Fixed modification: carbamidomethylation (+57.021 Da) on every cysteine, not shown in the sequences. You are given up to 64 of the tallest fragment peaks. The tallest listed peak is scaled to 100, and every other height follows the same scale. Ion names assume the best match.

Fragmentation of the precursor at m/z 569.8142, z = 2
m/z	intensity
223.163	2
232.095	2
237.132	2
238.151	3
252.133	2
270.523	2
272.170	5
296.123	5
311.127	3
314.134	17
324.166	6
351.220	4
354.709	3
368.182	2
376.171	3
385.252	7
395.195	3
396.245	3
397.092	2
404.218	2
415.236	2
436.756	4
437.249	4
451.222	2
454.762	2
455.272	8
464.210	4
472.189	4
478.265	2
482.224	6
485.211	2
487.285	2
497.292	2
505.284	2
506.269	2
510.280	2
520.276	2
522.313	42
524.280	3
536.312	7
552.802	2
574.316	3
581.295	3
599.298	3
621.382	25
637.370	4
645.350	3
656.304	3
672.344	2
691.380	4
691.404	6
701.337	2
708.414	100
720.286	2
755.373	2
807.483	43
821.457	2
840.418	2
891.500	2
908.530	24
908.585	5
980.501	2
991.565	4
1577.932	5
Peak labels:
237.132	VH internal
272.170	y2
314.134	b3-H2O
324.166	SVH internal
354.709	y6^2
385.252	y3
437.249	SVHL internal
454.762	y8^2
505.284	y9^2
522.313	y4
599.298	b6-H2O
621.382	y5
691.380	y6-NH3
708.414	y6
807.483	y7
891.500	y8-NH3
908.530	y8
991.565	y9-H2O
Leading candidate: ETTVSVHLPR
Confidence: 99%
Modifications: none
Theoretical neutral mass: 1137.6142 Da
Precursor mass error: -0.3 ppm
Order not fixed by the main ion series: P9-R10

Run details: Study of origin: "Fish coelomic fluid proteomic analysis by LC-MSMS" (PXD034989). The study characterises the proteome of rainbow trout coelomic fluid and looks for proteins that explain why salmonid eggs stay viable after ovulation. Coelomic fluid from three salmonid species was compared with ovarian fluid from non-salmonid fishes. Rainbow trout coelomic fluid was also fractionated by gel filtration and anion exchange, and the fractions that preserved egg viability were analysed. Protease for the digest: trypsin. Instrument used: timsTOF Pro.